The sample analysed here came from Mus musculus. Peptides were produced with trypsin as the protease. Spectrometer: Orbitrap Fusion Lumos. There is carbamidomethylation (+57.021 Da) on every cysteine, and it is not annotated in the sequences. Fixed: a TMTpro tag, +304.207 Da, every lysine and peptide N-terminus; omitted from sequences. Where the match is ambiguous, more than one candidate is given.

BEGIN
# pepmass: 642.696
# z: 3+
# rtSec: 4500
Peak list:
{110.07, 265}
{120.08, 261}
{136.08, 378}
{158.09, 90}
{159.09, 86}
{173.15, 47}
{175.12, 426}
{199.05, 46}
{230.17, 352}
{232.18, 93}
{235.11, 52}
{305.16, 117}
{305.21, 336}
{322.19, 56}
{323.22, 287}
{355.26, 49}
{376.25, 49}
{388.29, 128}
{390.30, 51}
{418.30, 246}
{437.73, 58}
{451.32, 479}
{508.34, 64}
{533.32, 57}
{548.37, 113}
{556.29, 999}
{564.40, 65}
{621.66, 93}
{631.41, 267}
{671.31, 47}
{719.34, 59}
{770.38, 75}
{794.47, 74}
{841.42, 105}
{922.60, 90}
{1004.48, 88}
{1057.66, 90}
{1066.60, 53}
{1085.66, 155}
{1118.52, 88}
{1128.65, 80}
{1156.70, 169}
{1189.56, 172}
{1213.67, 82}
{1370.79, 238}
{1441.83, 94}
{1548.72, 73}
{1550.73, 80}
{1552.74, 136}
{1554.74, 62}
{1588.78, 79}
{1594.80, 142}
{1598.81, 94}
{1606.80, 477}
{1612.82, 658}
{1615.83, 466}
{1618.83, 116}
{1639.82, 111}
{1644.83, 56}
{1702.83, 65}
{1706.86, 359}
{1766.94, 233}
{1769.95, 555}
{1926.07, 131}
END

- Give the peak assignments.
  y1 +R at 175.12 | y2 +F at 322.19 | y4 +AY at 556.29 | y5 +D at 671.31 | y6 +V at 770.38 | y7 +A at 841.42 | y8 +Y at 1004.48 | y9 +N at 1118.52 | y10 +A at 1189.56 | b3 +KAN at 922.60 | b4 +Y at 1085.66 | b5 +A at 1156.70 | b7 +VD at 1370.79 | b8 +A at 1441.83 | y1-NH3 at 158.09 | y2-NH3 at 305.16 | a4 at 1057.66 | precursor at 1926.07 | immonium F at 120.08 | immonium Y at 136.08 | tag ion at 305.21

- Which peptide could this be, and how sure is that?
  KANYAVDAYFR (prob. 99%)

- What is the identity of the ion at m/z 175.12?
  The signal at m/z 175.12 corresponds to y1, namely the last residue (R), charge 1+.

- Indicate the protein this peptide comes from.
  SWI/SNF-related matrix-associated actin-dependent regulator of chromatin subfamily A member 5 (Smarca5, Q91ZW3), residues 738 to 748; the same sequence is also encoded elsewhere (other genes: 1).

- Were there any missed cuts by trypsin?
  n = 1; after K1.

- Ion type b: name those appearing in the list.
  b3, b4, b5, b7 and b8.